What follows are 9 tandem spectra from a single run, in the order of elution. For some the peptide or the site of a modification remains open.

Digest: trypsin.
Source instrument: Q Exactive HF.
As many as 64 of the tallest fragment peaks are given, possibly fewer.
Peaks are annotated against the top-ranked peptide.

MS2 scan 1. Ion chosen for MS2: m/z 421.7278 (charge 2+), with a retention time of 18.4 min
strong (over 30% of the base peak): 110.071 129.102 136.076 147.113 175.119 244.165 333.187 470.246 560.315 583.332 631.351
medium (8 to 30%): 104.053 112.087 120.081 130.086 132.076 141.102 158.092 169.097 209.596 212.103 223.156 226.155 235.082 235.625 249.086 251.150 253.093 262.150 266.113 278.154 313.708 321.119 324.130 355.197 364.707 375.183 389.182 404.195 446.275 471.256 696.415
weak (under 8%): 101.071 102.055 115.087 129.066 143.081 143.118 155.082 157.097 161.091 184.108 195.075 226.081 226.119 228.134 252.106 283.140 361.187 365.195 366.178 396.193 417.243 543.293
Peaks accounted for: {"imm. R-NH3": 112.087, "y1-NH3+": 158.092, "y1+": 175.119, "a2+": 184.108, "b2-NH3+": 195.075, "b2+": 212.103, "y2+": 262.150, "b3-NH3+": 266.113, "b3+": 283.140, "y3+": 333.187, "y7++": 364.707, "y4+": 446.275, "y5-NH3+": 543.293, "y5+": 560.315, "y6+": 631.351}
Peptide: NPANIASR - 99%
PTMs: none; Calculated monoisotopic mass: 841.4406 Da; Precursor neutral mass: 841.441 Da

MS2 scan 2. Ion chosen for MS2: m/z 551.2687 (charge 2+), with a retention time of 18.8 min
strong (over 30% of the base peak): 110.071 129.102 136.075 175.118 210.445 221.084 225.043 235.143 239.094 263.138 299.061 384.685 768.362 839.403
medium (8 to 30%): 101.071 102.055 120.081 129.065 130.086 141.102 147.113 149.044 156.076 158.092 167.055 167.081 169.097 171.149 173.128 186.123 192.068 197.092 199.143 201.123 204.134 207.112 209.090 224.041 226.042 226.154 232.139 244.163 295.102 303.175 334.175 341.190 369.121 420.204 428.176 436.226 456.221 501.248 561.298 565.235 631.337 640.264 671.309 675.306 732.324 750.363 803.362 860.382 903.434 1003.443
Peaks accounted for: {"imm. Q": 101.071, "imm. H": 110.071, "y1-H2O+": 129.102, "y1-NH3+": 130.086, "imm. Y": 136.075, "int. AP-CO": 141.102, "y1+": 147.113, "int. AP": 169.097, "y2-H2O+": 186.123, "y2+": 204.134, "a2+": 235.143, "b2+": 263.138, "b3+": 334.175, "y3+": 341.190, "y7++": 384.685, "y8++": 420.204, "int. PSQD": 428.176, "y4+": 456.221, "int. PSQDH": 565.235, "y6+": 671.309, "y7+": 768.362, "y8+": 839.403}
Peptide: VYAPSQDHGK - 99%
PTMs: none; Calculated monoisotopic mass: 1100.5251 Da; Precursor neutral mass: 1100.523 Da

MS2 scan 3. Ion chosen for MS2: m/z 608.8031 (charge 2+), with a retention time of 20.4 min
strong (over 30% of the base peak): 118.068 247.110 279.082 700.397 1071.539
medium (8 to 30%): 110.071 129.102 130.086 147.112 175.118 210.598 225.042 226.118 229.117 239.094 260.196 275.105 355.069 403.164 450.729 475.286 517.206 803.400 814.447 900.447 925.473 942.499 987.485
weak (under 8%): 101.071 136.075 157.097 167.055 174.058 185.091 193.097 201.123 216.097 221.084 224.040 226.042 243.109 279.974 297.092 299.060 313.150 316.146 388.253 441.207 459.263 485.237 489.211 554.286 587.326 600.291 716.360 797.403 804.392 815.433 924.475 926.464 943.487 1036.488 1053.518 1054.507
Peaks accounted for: {"imm. Q": 101.071, "y1+": 175.118, "a2+": 201.123, "b2+": 229.117, "b3+": 316.146, "y8++": 450.729, "y9-H2O++": 485.237, "y5+": 587.326, "y6+": 716.360, "y7+": 803.400, "y8+": 900.447, "y9+": 987.485}
Peptide: LDSPSENQAVR via the M+1 peak - 90%
PTMs: none; Calculated monoisotopic mass: 1214.5891 Da; Precursor neutral mass: 1215.592 Da (M+1 peak)

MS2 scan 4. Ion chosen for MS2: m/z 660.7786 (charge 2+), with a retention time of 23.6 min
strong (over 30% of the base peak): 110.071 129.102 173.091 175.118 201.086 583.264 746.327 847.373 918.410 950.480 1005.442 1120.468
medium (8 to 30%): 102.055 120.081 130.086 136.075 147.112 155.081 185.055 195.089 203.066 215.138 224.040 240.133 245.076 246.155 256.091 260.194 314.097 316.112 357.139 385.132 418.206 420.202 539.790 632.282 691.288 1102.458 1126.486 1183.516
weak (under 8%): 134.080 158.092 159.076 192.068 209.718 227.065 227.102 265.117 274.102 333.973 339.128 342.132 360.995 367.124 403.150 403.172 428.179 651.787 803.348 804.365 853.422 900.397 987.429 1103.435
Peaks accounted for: {"imm. Y": 136.075, "y1-NH3+": 158.092, "int. SA": 159.076, "a2+": 173.091, "y1+": 175.118, "int. DS-H2O": 185.055, "b2+": 201.086, "int. DS": 203.066, "int. Q[+0.9840]D": 245.076, "y2+": 246.155, "int. DSA-H2O": 256.091, "int. TY": 265.117, "int. DSA": 274.102, "b3+": 316.112, "b4-H2O+": 385.132, "y3-NH3+": 403.172, "y3+": 420.202, "int. TYY": 428.179, "y4+": 583.264, "y5+": 746.327, "y6+": 847.373, "y7-H2O+": 900.397, "y7+": 918.410, "y8-H2O+": 987.429, "y8+": 1005.442, "y9-H2O+": 1102.458, "y9-NH3+": 1103.435, "y9+": 1120.468}
Peptide: AQ[+0.9840]DSATYYC[+71.0371]AR - 90%
Precursor neutral mass: 1319.543 Da

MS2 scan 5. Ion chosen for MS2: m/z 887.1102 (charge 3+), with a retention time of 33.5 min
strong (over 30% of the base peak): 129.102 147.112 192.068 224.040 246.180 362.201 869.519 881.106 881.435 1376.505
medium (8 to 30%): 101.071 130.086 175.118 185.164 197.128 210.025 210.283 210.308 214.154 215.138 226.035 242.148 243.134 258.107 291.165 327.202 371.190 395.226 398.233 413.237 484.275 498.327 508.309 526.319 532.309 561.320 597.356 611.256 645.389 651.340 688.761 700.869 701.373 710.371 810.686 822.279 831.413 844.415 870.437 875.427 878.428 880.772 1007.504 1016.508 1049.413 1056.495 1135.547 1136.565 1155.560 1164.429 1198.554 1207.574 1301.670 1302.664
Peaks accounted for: {"a1+": 101.071, "y1-H2O+": 129.102, "y1-NH3+": 130.086, "y1+": 147.112, "a2+": 214.154, "b2+": 242.148, "y2+": 246.180, "b3+": 371.190, "y5+": 561.320, "b5-NH3+": 611.256, "y12++": 651.340, "y13++": 700.869, "y13++ iso1": 701.373, "precursor-H2O+++": 880.772, "precursor-NH3+++": 881.106, "precursor-NH3+++ iso1": 881.435, "y18-NH3++": 1007.504, "y20-H2O++": 1135.547, "b21-NH3++": 1198.554, "y12+": 1301.670, "y12+ iso1": 1302.664}
Peptide: QIEQEQMKQDVPAFRPGDSVEVK via the M+1 peak - 30% or QLEQEQMKQDVPAFRPGDSVEVK via the M+1 peak - 30% or QIEQEQMKQ(+0.98)DVPAFRPGDSVEVK - 15% or QIEQEQ(+0.98)MKQDVPAFRPGDSVEVK - 10%
Precursor neutral mass: 2658.309 Da (M+1 peak)

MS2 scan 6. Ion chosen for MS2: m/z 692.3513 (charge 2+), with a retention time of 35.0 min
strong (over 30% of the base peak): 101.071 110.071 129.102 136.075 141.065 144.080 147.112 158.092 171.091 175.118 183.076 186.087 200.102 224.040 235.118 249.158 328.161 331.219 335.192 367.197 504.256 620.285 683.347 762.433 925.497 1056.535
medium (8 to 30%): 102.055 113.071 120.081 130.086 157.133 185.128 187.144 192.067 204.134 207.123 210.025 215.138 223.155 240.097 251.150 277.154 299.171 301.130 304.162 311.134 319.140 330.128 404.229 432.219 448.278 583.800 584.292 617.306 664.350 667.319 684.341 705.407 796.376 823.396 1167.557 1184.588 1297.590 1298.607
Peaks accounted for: {"imm. Q": 101.071, "y1-H2O+": 129.102, "y1-NH3+": 130.086, "imm. Y": 136.075, "y1+": 147.112, "b2-NH3+": 183.076, "b2+": 200.102, "b3-NH3+": 311.134, "b3+": 328.161, "y3+": 335.192, "y4+": 448.278, "y11-H2O++": 583.800, "y11-NH3++": 584.292, "precursor-H2O++": 683.347, "y7+": 705.407, "y8+": 762.433, "y9+": 925.497, "y10+": 1056.535, "y11-NH3+": 1167.557, "y11+": 1184.588}
Peptide: AQQMYGGSLLSTK - 95%
PTMs: none; Calculated monoisotopic mass: 1382.6864 Da; Precursor neutral mass: 1382.688 Da

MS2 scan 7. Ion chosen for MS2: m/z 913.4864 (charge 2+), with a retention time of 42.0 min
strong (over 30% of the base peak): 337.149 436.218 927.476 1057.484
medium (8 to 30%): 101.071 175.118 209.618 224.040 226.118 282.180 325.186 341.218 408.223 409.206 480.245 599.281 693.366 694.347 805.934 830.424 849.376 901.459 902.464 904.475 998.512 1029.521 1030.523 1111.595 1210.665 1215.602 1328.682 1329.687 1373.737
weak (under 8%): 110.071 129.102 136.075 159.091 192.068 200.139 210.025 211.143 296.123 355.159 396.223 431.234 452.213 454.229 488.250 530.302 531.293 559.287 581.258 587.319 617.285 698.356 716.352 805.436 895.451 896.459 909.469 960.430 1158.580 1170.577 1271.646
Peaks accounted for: {"a1+": 101.071, "imm. H": 110.071, "imm. Y": 136.075, "imm. W": 159.091, "y1+": 175.118, "int. PLA": 282.180, "b3-NH3+": 296.123, "b4-H2O+": 408.223, "b4-NH3+": 409.206, "y3+": 431.234, "b5-NH3+": 480.245, "y4+": 530.302, "y5+": 693.366, "y13++": 805.436, "y13++ iso1": 805.934, "y6+": 830.424, "y7+": 901.459, "y7+ iso1": 902.464, "y8+": 1029.521, "y8+ iso1": 1030.523, "y9+": 1215.602, "y10+": 1328.682, "y10+ iso1": 1329.687}
Peptide: QSPLALWQAHYVQQR via the M+1 peak - 90%
PTMs: none; Calculated monoisotopic mass: 1823.9431 Da; Precursor neutral mass: 1824.958 Da (M+1 peak)

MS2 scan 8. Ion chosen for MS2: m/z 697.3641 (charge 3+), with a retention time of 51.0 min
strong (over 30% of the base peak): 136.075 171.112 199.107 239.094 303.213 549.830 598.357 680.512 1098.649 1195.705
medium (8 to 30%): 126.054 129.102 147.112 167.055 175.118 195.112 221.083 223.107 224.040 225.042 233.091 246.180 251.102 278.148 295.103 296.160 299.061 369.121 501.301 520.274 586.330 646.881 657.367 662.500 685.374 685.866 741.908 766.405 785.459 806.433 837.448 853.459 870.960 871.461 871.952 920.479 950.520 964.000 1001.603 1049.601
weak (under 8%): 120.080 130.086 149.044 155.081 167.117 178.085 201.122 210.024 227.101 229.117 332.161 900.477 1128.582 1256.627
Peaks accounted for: {"imm. Y": 136.075, "y1+": 175.118, "a2+": 223.107, "b2-H2O+": 233.091, "b2+": 251.102, "y2+": 303.213, "b3-H2O+": 332.161, "y5+": 586.330, "y6+": 657.367, "y12++": 685.374, "y13++": 741.908, "y7+": 785.459, "y14++": 806.433, "y15++": 870.960, "y15++ iso1": 871.461, "y8+": 900.477, "y16++": 920.479, "y17++": 964.000, "y10+": 1128.582}
Peptide: YSVEELIQDLDKAPADKR - 75%
Precursor neutral mass: 2089.070 Da

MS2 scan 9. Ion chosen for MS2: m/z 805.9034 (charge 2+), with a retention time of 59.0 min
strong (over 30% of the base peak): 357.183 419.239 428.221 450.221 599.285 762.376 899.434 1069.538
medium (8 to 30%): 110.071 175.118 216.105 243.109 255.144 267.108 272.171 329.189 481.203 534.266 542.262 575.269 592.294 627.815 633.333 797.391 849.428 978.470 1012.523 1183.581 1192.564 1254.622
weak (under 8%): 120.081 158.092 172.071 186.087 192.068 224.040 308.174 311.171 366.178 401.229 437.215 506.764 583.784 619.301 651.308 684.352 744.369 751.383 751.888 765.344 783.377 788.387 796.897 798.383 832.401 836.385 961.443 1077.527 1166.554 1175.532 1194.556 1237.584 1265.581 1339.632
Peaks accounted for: no assignments
Peptide: no confident match
Precursor neutral mass: 1609.792 Da